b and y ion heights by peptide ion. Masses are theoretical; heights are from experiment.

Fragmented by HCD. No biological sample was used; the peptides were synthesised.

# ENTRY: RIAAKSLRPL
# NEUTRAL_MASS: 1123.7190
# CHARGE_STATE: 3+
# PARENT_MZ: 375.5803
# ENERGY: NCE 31
	229.155 -> I=11 = y2
	270.192 -> I=11 = b2
	314.200 -> I=10 = b6 2+
	341.230 -> I=27 = b3
	385.256 -> I=20 = y3
	412.267 -> I=54 = b4
	428.274 -> I=3 = y8 2+
	448.793 -> I=3 = b8 2+
	498.340 -> I=30 = y4
	540.362 -> I=16 = b5
	585.372 -> I=100 = y5
	713.467 -> I=8 = y6

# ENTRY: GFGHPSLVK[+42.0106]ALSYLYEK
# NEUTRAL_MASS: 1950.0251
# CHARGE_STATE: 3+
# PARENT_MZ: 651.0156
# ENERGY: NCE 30
	147.113 -> I=26 = y1
	276.155 -> I=9 = y2
	399.178 -> I=19 = b4
	439.219 -> I=26 = y3
	483.264 -> I=34 = b9 2+
	518.782 -> I=41 = b10 2+
	552.303 -> I=21 = y4
	696.346 -> I=35 = b7
	715.366 -> I=48 = y5
	776.935 -> I=6 = y13 2+
	795.415 -> I=55 = b8
	802.398 -> I=100 = y6
	915.482 -> I=76 = y7
	965.520 -> I=29 = b9
	986.519 -> I=81 = y8
	1036.557 -> I=40 = b10
	1156.625 -> I=18 = y9

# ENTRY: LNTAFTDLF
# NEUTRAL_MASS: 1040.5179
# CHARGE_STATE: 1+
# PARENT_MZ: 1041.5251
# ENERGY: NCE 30
	228.134 -> I=72 = b2
	279.170 -> I=22 = y2
	329.182 -> I=100 = b3
	400.219 -> I=57 = b4
	547.287 -> I=38 = b5
	642.313 -> I=12 = y5
	763.362 -> I=33 = b7
	876.446 -> I=20 = b8

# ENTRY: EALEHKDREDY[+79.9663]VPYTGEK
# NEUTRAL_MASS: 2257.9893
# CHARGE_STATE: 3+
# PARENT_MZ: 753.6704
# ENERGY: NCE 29
	147.113 -> I=39 = y1
	201.087 -> I=46 = b2
	276.155 -> I=7 = y2
	314.171 -> I=17 = b3
	333.177 -> I=26 = y3
	434.225 -> I=36 = y4
	443.214 -> I=7 = b4
	490.251 -> I=8 = b8 2+
	554.773 -> I=16 = b9 2+
	580.273 -> I=13 = b5
	597.288 -> I=5 = y5
	612.286 -> I=38 = b10 2+
	694.341 -> I=86 = y6
	708.367 -> I=5 = b6
	718.808 -> I=41 = y11 2+
	733.801 -> I=29 = b11 2+
	776.322 -> I=38 = y12 2+
	783.335 -> I=61 = b12 2+
	793.409 -> I=6 = y7
	823.394 -> I=14 = b7
	831.862 -> I=7 = b13 2+
	840.369 -> I=54 = y13 2+
	908.899 -> I=100 = y14 2+
	913.393 -> I=18 = b14 2+
	963.917 -> I=6 = b15 2+
	973.420 -> I=42 = y15 2+
	992.428 -> I=15 = b16 2+
	1029.962 -> I=33 = y16 2+
	1036.439 -> I=25 = y8
	1056.949 -> I=21 = b17 2+

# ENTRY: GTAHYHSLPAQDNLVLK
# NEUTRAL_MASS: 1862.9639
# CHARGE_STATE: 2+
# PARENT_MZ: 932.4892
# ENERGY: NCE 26
	260.197 -> I=36 = y2
	367.172 -> I=52 = b4
	530.236 -> I=73 = b5
	667.295 -> I=37 = b6
	696.818 -> I=61 = b13 2+
	753.360 -> I=100 = b14 2+
	754.327 -> I=37 = b7
	802.894 -> I=80 = b15 2+
	817.936 -> I=39 = y14 2+
	859.436 -> I=37 = b16 2+
	867.411 -> I=47 = b8
	997.568 -> I=80 = y9
	1110.652 -> I=38 = y10
	1197.684 -> I=74 = y11
	1334.743 -> I=51 = y12
	1505.713 -> I=28 = b14

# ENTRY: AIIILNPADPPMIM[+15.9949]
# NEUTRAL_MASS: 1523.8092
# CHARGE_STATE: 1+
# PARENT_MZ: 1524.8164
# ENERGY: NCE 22
	411.297 -> I=2 = b4
	524.381 -> I=3 = b5
	604.283 -> I=100 = y5
	638.424 -> I=5 = b6
	719.310 -> I=6 = y6
	806.513 -> I=2 = b8
	887.400 -> I=26 = y8
	921.540 -> I=14 = b9
	1001.443 -> I=6 = y9
	1018.593 -> I=2 = b10
	1114.527 -> I=2 = y10
	1246.686 -> I=2 = b12
	1359.771 -> I=7 = b13

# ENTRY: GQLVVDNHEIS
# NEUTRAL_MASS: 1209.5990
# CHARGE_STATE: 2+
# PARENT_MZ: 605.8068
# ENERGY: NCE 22
	106.050 -> I=4 = y1
	186.087 -> I=100 = b2
	219.134 -> I=4 = y2
	299.171 -> I=91 = b3
	398.240 -> I=50 = b4
	456.725 -> I=2 = y8 2+
	485.235 -> I=4 = y4
	496.743 -> I=17 = b9 2+
	497.308 -> I=16 = b5
	513.267 -> I=19 = y9 2+
	553.285 -> I=35 = b10 2+
	577.296 -> I=3 = y10 2+
	599.278 -> I=8 = y5
	612.335 -> I=3 = b6
	714.305 -> I=35 = y6
	813.374 -> I=88 = y7
	912.442 -> I=71 = y8
	992.480 -> I=14 = b9
	1025.526 -> I=48 = y9
	1105.564 -> I=4 = b10

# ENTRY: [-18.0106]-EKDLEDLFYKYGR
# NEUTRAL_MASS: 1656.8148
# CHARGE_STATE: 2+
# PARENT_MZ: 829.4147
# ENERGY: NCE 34
	175.119 -> I=15 = y1
	232.140 -> I=33 = y2
	240.134 -> I=39 = b2
	355.161 -> I=100 = b3
	395.204 -> I=57 = y3
	417.219 -> I=2 = y6 2+
	468.245 -> I=35 = b4
	473.761 -> I=3 = y7 2+
	523.299 -> I=49 = y4
	531.274 -> I=3 = y8 2+
	595.796 -> I=4 = y9 2+
	597.288 -> I=18 = b5
	652.338 -> I=11 = y10 2+
	686.362 -> I=60 = y5
	709.851 -> I=5 = y11 2+
	712.315 -> I=20 = b6
	825.399 -> I=6 = b7
	833.430 -> I=63 = y6
	946.515 -> I=46 = y7
	972.467 -> I=3 = b8
	1061.542 -> I=55 = y8
	1135.531 -> I=1 = b9
	1190.584 -> I=38 = y9
	1263.626 -> I=1 = b10
	1303.668 -> I=9 = y10
	1418.695 -> I=8 = y11
	1426.689 -> I=1 = b11

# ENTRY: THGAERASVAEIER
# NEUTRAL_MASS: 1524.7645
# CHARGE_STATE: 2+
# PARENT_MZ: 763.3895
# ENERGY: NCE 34
	175.119 -> I=100 = y1
	239.114 -> I=69 = b2
	296.135 -> I=13 = b3
	304.162 -> I=6 = y2
	367.172 -> I=11 = b4
	417.246 -> I=35 = y3
	490.749 -> I=9 = b10 2+
	496.215 -> I=6 = b5
	515.786 -> I=21 = y9 2+
	546.288 -> I=5 = y4
	555.270 -> I=36 = b11 2+
	611.812 -> I=9 = b12 2+
	617.325 -> I=8 = y5
	644.336 -> I=16 = y12 2+
	652.316 -> I=11 = b6
	676.334 -> I=9 = b13 2+
	712.866 -> I=15 = y13 2+
	716.394 -> I=11 = y6
	723.353 -> I=3 = b7
	803.426 -> I=9 = y7
	874.463 -> I=27 = y8
	909.454 -> I=7 = b9
	980.491 -> I=6 = b10
	1109.533 -> I=48 = b11
	1222.617 -> I=6 = b12
	1351.660 -> I=33 = b13

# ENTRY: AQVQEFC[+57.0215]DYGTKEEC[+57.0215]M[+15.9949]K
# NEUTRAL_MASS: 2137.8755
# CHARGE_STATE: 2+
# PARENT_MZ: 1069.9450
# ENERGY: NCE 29
	147.113 -> I=3 = y1
	200.103 -> I=100 = b2
	294.148 -> I=8 = y2
	299.171 -> I=27 = b3
	427.230 -> I=12 = b4
	454.179 -> I=14 = y3
	556.273 -> I=25 = b5
	583.221 -> I=12 = y4
	703.341 -> I=4 = b6
	712.264 -> I=15 = y5
	792.312 -> I=9 = y12 2+
	840.359 -> I=12 = y6
	856.834 -> I=13 = y13 2+
	920.863 -> I=22 = y14 2+
	941.407 -> I=3 = y7
	970.397 -> I=43 = y15 2+
	978.399 -> I=5 = b8
	998.428 -> I=26 = y8
	1034.427 -> I=5 = y16 2+
	1161.491 -> I=32 = y9
	1276.518 -> I=17 = y10
	1436.549 -> I=26 = y11
	1556.669 -> I=3 = b13
	1583.617 -> I=25 = y12
	1685.711 -> I=5 = b14
	1712.660 -> I=9 = y13